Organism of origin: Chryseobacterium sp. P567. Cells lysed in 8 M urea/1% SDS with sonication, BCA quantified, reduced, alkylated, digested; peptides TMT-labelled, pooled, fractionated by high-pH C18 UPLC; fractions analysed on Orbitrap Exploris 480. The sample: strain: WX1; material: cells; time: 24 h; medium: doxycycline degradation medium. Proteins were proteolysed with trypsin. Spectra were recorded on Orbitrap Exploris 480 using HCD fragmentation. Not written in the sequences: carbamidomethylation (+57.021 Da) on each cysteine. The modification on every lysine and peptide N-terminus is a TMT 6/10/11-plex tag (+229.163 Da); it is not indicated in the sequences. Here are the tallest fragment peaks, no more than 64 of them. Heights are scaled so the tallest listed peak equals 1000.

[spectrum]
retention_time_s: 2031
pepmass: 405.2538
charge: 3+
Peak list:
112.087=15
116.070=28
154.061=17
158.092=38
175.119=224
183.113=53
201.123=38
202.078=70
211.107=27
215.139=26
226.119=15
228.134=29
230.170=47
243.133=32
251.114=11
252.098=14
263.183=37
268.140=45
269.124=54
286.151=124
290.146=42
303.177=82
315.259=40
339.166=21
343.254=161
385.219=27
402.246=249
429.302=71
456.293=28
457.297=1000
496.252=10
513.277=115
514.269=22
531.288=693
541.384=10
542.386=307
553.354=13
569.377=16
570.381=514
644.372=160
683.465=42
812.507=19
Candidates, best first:
* LNILEVQR (confident, 99%)
Calculated monoisotopic mass: 1212.7393 Da; Precursor error: +0.2 ppm; Share of listed intensity explained: 88%; Bond coverage: 7 of 7; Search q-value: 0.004
Fragment matches:
175.119: y1
303.177: y2
402.246: y3
531.288: y4
644.372: y5
343.254: b1
457.297: b2
570.381: b3
683.465: b4
812.507: b5
158.092: y1-NH3
286.151: y2-NH3
385.219: y3-NH3
513.277: y4-H2O
553.354: b3-NH3
315.259: a1
429.302: a2
542.386: a3
215.139: internal LE-CO
228.134: internal NI
243.133: internal LE
112.087: imm(R-NH3)
230.170: whole tag